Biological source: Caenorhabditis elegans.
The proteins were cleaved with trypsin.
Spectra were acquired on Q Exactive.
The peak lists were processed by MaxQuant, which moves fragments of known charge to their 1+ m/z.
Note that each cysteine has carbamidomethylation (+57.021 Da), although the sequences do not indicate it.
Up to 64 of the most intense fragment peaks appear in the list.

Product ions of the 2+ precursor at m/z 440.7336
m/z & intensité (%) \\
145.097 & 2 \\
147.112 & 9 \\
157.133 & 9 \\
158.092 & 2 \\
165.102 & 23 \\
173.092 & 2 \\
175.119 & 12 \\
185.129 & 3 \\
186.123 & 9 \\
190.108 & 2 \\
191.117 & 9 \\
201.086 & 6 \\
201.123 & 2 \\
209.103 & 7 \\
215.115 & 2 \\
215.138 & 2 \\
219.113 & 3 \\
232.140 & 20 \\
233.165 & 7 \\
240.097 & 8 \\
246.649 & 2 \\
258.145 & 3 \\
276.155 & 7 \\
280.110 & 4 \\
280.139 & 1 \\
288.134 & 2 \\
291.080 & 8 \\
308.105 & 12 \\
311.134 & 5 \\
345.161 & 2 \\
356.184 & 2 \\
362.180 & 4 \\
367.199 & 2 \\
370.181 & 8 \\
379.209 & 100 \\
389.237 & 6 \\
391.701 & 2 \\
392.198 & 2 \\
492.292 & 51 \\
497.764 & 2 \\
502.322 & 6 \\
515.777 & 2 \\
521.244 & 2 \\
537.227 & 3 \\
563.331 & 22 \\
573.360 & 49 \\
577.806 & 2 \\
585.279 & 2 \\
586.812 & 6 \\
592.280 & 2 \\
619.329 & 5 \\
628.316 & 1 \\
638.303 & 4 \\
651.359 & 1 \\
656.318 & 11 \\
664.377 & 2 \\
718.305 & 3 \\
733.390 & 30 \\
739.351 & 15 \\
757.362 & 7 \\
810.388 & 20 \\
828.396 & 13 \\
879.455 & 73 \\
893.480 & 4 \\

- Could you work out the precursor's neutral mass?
  Computed: 879.453 Da. Method: (m/z − 1.00728) × 2.

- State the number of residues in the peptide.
  Its length is 7 residues.

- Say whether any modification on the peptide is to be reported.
  No modification to report.

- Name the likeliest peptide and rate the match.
  FCALLEK - 99%

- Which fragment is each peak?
  573.360 (y_5+) | 733.390 (y_6+) | 308.105 (b_2+) | 147.112 (y_1+) | 276.155 (y_2+) | 502.322 (y_4+) | 389.237 (y_3+) | 280.110 (a_2+) | 258.145 (y_2-H2O+) | 367.199 (y_6++)

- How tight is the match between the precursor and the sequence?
  Calculated m/z 440.7335 implies an error of +0.3 ppm.

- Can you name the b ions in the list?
  b2.

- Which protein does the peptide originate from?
  Nucleolar protein 14 (nol-14, Q9N3Q9), residues 411 to 417.

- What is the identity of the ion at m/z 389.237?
  m/z 389.237 corresponds to y_3+, i.e. the last 3 residues (LEK), charge 1+.